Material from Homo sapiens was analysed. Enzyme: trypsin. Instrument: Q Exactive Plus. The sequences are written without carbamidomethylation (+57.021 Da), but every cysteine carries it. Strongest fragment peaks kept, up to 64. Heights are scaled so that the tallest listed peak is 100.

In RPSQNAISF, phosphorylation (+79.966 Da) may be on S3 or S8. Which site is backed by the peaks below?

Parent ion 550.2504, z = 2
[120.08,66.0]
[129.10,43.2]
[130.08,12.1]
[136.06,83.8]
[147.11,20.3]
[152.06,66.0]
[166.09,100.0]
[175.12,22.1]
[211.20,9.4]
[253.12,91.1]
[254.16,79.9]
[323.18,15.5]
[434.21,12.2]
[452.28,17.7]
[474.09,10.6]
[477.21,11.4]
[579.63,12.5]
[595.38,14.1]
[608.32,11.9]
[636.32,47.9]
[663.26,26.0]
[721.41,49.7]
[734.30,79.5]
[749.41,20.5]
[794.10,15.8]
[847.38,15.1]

Looking at y2+ at 253.12, b5+ at 663.26 and b6+ at 734.30, the match is with S3, not with S8. The location is S3: RPS[Phospho]QNAISF.

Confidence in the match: 0.99
Peak identities:
- 166.09: y1+
- 253.12: y2+
- 254.16: b2+
- 663.26: b5+
- 734.30: b6+
- 847.38: b7+
- 323.18: b3-H3PO4+
- 636.32: b6-H3PO4+
- 749.41: b7-H3PO4+
- 120.08: imm. F